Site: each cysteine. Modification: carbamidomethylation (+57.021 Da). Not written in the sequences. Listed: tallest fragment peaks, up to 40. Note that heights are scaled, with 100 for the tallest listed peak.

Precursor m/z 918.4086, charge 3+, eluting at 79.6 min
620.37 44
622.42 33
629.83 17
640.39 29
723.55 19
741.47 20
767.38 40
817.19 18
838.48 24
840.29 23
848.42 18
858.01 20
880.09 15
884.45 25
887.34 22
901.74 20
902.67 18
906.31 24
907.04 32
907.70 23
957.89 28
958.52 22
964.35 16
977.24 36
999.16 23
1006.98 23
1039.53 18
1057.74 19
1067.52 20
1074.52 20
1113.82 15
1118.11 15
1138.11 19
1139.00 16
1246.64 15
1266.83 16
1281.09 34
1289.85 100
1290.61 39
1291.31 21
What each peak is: -
Match: no reliable match
Observed mass: 2752.204 Da

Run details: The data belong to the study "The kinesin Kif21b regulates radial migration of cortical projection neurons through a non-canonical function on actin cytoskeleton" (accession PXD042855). Sample species: Mus musculus. The study examines how the kinesin Kif21b controls radial migration of cortical projection neurons, including a role on the actin cytoskeleton. Kif21b was immunoprecipitated from embryonic day 18 mouse cortex, alongside control IgG, to identify interacting proteins by LC-MS/MS. Runs fall into two acquisition batches. Recorded for this sample: material: brain cortex; time: embryonic day 18. Cleavage enzyme: trypsin. For these measurements the instrument was Orbitrap Exploris 480 and fragmentation was done by CID. Low-resolution MS/MS; allow 0.5 m/z on fragment masses.